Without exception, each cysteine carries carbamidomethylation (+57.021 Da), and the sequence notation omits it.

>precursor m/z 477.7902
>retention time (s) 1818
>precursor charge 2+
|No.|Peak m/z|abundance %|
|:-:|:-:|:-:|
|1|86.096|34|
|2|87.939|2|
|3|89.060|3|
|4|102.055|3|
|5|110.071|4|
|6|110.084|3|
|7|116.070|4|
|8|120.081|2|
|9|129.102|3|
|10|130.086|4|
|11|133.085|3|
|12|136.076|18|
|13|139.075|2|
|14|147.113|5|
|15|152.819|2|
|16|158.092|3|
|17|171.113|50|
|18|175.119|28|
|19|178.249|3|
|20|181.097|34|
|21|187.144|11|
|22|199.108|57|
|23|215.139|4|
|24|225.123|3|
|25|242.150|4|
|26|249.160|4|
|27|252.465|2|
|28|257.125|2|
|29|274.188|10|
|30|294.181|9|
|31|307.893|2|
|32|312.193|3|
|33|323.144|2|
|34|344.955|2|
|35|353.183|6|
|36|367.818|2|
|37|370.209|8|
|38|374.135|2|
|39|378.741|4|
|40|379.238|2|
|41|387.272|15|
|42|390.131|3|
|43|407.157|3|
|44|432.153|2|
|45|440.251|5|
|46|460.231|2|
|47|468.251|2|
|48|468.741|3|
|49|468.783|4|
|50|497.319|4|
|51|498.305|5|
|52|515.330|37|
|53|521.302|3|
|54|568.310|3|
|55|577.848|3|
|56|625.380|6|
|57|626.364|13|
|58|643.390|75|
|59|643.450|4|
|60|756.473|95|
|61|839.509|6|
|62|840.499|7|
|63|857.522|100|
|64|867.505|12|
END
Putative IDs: {"ITPQQVIR": "favoured"}
Fragment annotation: 643.390 [y5], 515.330 [y4], 86.096 [Imm-L/I], 175.119 [y1], 387.272 [y3], 626.364 [y5-NH3], 187.144 [a2], 294.181 [b3-H2O], 440.251 [b4], 498.305 [y4-NH3], 215.139 [b2], 497.319 [y4-H2O], 468.783 [precursor-H2O^2+], 568.310 [b5], 312.193 [b3], 158.092 [y1-NH3]

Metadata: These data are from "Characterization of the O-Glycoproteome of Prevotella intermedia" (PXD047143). The sample originates from Prevotella intermedia ATCC 25611 = DSM 20706. Sample conditions: strain: ATCC 25611. The protease used was trypsin. Instrument: Orbitrap Fusion Lumos.